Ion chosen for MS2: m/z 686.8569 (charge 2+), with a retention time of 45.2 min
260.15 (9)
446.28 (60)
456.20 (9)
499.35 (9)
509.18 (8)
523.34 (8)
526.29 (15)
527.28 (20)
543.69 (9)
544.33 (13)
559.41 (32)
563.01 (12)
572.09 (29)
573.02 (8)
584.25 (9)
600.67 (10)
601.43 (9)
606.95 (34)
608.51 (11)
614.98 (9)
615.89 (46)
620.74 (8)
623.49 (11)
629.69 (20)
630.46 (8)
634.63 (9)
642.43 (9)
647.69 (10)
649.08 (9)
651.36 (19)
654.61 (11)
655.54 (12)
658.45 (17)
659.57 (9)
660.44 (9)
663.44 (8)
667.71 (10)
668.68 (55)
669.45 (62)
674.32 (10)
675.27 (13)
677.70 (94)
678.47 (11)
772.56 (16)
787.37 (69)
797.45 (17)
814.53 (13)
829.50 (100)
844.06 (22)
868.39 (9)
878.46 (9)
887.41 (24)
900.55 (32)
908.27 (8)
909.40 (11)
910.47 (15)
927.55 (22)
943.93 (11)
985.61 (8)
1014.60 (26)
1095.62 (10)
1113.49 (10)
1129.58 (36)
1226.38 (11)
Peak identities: 260.15: y2; 446.28: y4; 559.41: y5; 658.45: y6; 772.56: y7; 829.50: y8; 900.55: y9; 1014.60: y10; 1129.58: y11; 615.89: y12²⁺; 651.36: y13²⁺; 544.33: b6; 814.53: b9; 927.55: b10; 1113.49: b12; 456.20: b5-NH3; 526.29: b6-H2O; 527.28: b6-NH3; 584.25: b7-NH3; 797.45: b9-NH3; 909.40: b10-H2O; 910.47: b10-NH3; 1095.62: b12-H2O; 677.70: prec-H2O²⁺; 659.57: y6 M+1
ID: AATDNAGNVIGELK (0.99)
Modified residues: none; Precursor mass error: -0.1 ppm; Intensity explained: 52%; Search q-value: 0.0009; Precursor neutral mass: 1371.699 Da; Order not fixed by the main ion series: G11-E12, L13-K14

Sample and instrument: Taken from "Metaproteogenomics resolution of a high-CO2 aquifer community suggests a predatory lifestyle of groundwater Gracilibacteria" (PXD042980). Recorded for this sample: organism: groundwater microbial community; material: filtered groundwater biomass; setting: high-CO2 cold-water geyser groundwater; extract: SDS protein extract, in-gel tryptic digest. Cleavage enzyme: trypsin. Instrument: LTQ Orbitrap Elite; fragmentation: CID. The fragment scans are low resolution (about ±0.5 m/z).